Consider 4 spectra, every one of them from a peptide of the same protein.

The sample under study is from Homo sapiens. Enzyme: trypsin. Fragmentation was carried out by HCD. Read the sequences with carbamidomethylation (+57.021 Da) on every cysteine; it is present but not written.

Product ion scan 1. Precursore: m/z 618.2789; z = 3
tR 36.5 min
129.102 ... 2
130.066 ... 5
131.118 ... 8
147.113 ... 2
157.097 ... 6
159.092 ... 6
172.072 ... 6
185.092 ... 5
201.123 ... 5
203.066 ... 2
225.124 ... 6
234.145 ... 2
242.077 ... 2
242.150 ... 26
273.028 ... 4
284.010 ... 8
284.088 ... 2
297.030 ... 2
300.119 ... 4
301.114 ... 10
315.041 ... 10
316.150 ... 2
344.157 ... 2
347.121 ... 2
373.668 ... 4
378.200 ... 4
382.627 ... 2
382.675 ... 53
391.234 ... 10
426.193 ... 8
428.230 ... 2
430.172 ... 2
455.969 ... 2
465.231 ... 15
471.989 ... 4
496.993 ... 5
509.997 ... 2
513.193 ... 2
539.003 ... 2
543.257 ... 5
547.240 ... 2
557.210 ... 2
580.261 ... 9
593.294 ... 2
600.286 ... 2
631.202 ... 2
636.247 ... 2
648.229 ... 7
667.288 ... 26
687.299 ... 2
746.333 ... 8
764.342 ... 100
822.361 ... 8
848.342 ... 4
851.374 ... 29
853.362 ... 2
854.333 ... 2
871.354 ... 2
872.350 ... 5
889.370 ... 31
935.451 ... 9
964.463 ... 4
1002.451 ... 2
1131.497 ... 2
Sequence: LQWDGSSDLSPSDSGSSK
Est. probability: 99%
Fragment ions: 129.102 is y(1)-H2O, 147.113 is y(1), 157.097 is int SP-CO, 159.092 is immonium W, 185.092 is int SP, 201.123 is int LS, 203.066 is int SD, 225.124 is b(2)-NH3, 234.145 is y(2), 242.150 is b(2), 300.119 is int PSD, 316.150 is int SDL, 347.121 is int DGSS, 373.668 is y(8)-H2O(2+), 378.200 is y(4), 382.675 is y(8)(2+), 426.193 is y(9)(2+), 428.230 is b(3), 430.172 is int QWD, 465.231 is y(5), 543.257 is b(4), 580.261 is y(6), 667.288 is y(7), 746.333 is y(8)-H2O, 764.342 is y(8), 851.374 is y(9), 871.354 is b(8)-H2O, 872.350 is b(8)-NH3, 889.370 is b(8), 964.463 is y(10), 1002.451 is b(9)

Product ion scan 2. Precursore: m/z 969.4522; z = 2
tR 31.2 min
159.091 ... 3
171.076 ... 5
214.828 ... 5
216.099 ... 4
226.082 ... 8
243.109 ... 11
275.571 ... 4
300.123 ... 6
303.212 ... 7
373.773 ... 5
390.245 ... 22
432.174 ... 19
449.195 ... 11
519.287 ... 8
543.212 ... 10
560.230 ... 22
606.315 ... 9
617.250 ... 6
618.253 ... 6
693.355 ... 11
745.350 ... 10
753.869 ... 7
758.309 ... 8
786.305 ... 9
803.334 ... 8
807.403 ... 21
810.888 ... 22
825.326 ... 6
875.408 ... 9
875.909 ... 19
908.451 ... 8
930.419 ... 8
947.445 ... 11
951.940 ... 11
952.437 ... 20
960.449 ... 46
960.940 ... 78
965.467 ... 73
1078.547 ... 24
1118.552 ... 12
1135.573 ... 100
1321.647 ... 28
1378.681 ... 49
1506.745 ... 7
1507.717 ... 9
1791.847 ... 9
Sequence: TSENQGWGLGTNSSESRK
Est. probability: 99%
Fragment ions: 159.091 is immonium W, 171.076 is b(2)-H2O, 216.099 is int TN, 243.109 is int NQ, 300.123 is b(3)-H2O, 303.212 is y(2), 390.245 is y(3), 432.174 is b(4), 519.287 is y(4), 543.212 is b(5)-NH3, 560.230 is b(5), 606.315 is y(5), 617.250 is b(6), 693.355 is y(6), 745.350 is y(14)-NH3(2+), 753.869 is y(14)(2+), 786.305 is b(7)-NH3, 803.334 is b(7), 807.403 is y(7), 810.888 is y(15)(2+), 875.408 is y(16)(2+), 908.451 is y(8), 947.445 is y(9)-H2O, 960.449 is parent-H2O(2+), 960.940 is parent-NH3(2+), 965.467 is y(9), 1078.547 is y(10), 1118.552 is y(11)-NH3, 1135.573 is y(11), 1321.647 is y(12), 1378.681 is y(13), 1506.745 is y(14)

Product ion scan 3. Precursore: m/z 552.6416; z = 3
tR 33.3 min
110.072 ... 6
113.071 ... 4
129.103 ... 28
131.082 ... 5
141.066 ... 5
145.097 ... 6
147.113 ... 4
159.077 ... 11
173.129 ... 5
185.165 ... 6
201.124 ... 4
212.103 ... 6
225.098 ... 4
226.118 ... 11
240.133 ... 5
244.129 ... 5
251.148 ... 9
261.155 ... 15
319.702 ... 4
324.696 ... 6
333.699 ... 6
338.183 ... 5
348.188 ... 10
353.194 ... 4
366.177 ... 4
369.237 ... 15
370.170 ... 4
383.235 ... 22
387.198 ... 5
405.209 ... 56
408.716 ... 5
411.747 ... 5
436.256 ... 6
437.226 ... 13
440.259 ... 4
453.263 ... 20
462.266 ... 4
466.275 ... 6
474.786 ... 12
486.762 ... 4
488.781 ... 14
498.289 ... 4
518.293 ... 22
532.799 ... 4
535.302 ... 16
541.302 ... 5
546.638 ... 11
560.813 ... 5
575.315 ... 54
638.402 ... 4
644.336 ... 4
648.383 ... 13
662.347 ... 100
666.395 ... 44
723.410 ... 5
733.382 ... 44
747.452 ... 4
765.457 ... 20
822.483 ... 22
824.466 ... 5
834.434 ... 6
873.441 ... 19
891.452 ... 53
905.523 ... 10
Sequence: KSHLSLVGTASGLGSNK
Est. probability: 99%
Fragment ions: 110.072 is immonium H, 129.103 is y(1)-H2O, 131.082 is y(2)(2+), 141.066 is int GT-H2O, 147.113 is y(1), 159.077 is int GT, 173.129 is int LS-CO, 201.124 is int LS, 225.098 is int SH, 244.129 is y(2)-NH3, 251.148 is int HL, 261.155 is y(2), 324.696 is b(6)-H2O(2+), 333.699 is b(6)(2+), 338.183 is int SHL, 348.188 is y(3), 353.194 is b(3), 383.235 is b(7)(2+), 387.198 is y(4)-H2O, 405.209 is y(4), 408.716 is y(9)-H2O(2+), 411.747 is b(8)(2+), 437.226 is y(10)-H2O(2+), 453.263 is b(9)-H2O(2+), 462.266 is b(9)(2+), 466.275 is b(4), 486.762 is y(11)-H2O(2+), 488.781 is b(10)-H2O(2+), 518.293 is y(5), 535.302 is b(5)-H2O, 541.302 is b(11)(2+), 546.638 is parent-H2O(3+), 560.813 is b(12)-H2O(2+), 575.315 is y(6), 638.402 is a(6), 644.336 is y(7)-H2O, 648.383 is b(6)-H2O, 662.347 is y(7), 666.395 is b(6), 733.382 is y(8), 747.452 is b(7)-H2O, 765.457 is b(7), 822.483 is b(8), 834.434 is y(9), 873.441 is y(10)-H2O, 891.452 is y(10), 905.523 is b(9)-H2O

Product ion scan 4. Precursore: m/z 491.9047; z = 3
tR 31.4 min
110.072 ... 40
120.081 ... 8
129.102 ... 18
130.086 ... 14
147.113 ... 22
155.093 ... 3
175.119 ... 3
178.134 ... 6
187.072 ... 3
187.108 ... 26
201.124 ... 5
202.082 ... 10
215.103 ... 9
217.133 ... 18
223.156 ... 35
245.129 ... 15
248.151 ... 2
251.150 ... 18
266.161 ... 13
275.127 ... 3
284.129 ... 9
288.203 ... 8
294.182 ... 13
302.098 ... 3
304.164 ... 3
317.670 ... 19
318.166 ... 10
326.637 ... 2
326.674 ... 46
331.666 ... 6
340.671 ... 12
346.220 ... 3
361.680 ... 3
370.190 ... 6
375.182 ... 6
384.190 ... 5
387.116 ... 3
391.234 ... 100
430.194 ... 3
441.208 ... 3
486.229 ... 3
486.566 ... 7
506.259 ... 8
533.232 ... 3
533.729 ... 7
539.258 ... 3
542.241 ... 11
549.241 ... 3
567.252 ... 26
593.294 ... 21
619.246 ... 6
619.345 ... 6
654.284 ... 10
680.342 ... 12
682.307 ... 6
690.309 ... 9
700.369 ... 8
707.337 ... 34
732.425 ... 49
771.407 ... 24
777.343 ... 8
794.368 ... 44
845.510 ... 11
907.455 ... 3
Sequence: HKN[Deamidated]GELSNSDPFK
Est. probability: 99%
Fragment ions: 110.072 is immonium H, 120.081 is immonium F, 129.102 is y(1)-H2O, 130.086 is y(1)-NH3, 147.113 is y(1), 187.072 is int GE, 201.124 is int LS, 202.082 is int SN, 217.133 is int PF-CO, 245.129 is int PF, 248.151 is b(2)-H2O, 266.161 is b(2), 275.127 is b(5)-H2O(2+), 284.129 is b(5)(2+), 294.182 is y(2), 302.098 is int N[Deamidated]GE, 331.666 is b(6)-H2O(2+), 340.671 is b(6)(2+), 375.182 is b(7)-H2O(2+), 384.190 is b(7)(2+), 391.234 is y(3), 430.194 is int KN[Deamidated]GE, 441.208 is b(8)(2+), 486.229 is parent-NH3(3+), 506.259 is y(4), 533.232 is b(10)-H2O(2+), 533.729 is b(10)-NH3(2+), 539.258 is a(5), 542.241 is b(10)(2+), 549.241 is b(5)-H2O, 567.252 is b(5), 593.294 is y(5), 680.342 is b(6), 690.309 is y(6)-NH3, 707.337 is y(6), 777.343 is y(7)-NH3, 794.368 is y(7), 907.455 is y(8)

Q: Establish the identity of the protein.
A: Ataxin-7-like protein 3 (ATXN7L3, Q14CW9).

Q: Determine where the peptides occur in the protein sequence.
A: HKNGELSNSDPFK (172-184), LQWDGSSDLSPSDSGSSK (272-289), TSENQGWGLGTNSSESRK (290-307), KSHLSLVGTASGLGSNK (312-328).

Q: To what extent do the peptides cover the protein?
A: Coverage 19% (66/347 residues).